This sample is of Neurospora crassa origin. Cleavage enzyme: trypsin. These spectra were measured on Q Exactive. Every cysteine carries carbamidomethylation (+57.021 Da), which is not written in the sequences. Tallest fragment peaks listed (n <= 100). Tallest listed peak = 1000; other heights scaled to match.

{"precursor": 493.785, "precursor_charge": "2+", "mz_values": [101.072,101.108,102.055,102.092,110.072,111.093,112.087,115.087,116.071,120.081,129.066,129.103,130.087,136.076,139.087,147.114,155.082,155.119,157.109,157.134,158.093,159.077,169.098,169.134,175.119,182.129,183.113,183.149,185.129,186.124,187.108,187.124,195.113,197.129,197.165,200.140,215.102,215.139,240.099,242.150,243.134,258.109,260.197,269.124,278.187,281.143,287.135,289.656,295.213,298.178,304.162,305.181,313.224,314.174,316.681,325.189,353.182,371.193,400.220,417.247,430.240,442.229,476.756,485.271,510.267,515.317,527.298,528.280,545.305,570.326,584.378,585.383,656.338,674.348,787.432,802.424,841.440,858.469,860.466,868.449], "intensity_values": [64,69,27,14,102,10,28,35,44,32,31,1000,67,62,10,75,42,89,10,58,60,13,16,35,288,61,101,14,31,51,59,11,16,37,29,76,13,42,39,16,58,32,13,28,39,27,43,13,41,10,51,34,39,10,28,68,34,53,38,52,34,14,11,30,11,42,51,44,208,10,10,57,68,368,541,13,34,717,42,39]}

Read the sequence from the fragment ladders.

The precursor ion at m/z 493.785 carries charge 2+, so its neutral mass is 985.555 Da.

Stepping through the y ions from the C-terminus, beginning from water plus a proton (19.018):
y1 175.119: +156.101 = R
y2 304.162: +129.043 = E
y3 417.247: +113.085 = L/I
y4 545.305: +128.058 = Q
y5 674.348: +129.043 = E
y6 787.432: +113.084 = L/I
y7 858.469: +71.037 = A
End of the y ladder to MH+: 128.09 = K

For the b series, read from the N-terminus and start from a proton (1.007):
b2 200.140: +199.133 = tentatively A + K, order unknown
b3 313.224: +113.084 = L/I
b5 570.326: +257.102 = tentatively A + W, or C(+57.02) + P, or E + Q, order unknown
Remaining mass between the last b ion and MH+ - H2O: 398.23 = a stretch of undetermined residues

Sequence matched: KAIEQLER (theoretical mass 985.556 Da). Telling L from I takes more than these masses.

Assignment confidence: 99%
Explained peaks: {"imm Q": 101.072, "a1": 101.108, "imm E": 102.055, "imm R-NH3": 112.087, "y1-H2O": 157.109, "AI-CO internal": 157.134, "y1-NH3": 158.093, "y1": 175.119, "b2-H2O": 182.129, "b2-NH3": 183.113, "AI internal": 185.129, "b2": 200.140, "IE-CO internal": 215.139, "EQ-H2O internal": 240.099, "QL internal": 242.150, "IE internal": 243.134, "EQ internal": 258.109, "y2-NH3": 287.135, "b3-H2O": 295.213, "y2": 304.162, "b3": 313.224, "AIE internal": 314.174, "IEQ-H2O internal": 353.182, "IEQ internal": 371.193, "y3-NH3": 400.220, "y3": 417.247, "AIEQ internal": 442.229, "prec-NH3++": 485.271, "y4-H2O": 527.298, "y4-NH3": 528.280, "y4": 545.305, "b5": 570.326, "y5-H2O": 656.338, "y5": 674.348, "y6": 787.432, "y7-NH3": 841.440, "y7": 858.469}